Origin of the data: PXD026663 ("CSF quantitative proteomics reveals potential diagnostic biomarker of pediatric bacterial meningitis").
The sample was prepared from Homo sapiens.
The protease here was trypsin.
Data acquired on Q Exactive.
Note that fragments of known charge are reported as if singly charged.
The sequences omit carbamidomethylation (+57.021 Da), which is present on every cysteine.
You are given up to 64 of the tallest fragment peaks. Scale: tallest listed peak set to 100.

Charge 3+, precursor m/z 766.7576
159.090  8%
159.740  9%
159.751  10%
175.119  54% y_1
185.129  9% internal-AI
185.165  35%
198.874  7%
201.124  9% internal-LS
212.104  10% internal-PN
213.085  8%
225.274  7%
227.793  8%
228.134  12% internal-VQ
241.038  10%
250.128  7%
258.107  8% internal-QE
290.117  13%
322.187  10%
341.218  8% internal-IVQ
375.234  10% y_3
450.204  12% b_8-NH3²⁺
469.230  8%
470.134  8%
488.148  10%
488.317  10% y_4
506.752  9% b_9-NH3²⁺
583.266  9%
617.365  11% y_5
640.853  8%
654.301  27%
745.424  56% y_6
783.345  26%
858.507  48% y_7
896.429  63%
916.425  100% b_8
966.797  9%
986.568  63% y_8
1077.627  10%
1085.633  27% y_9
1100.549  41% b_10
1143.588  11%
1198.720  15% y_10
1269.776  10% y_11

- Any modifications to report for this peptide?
  No, nothing to report.

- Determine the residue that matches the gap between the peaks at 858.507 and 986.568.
  The residue matching the gap of 128.061 is glutamine (Q), residue mass 128.059.

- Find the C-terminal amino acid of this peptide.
  Arginine, written R.

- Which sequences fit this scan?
  FRDNTPNAIAIVQLQELSLR (confident)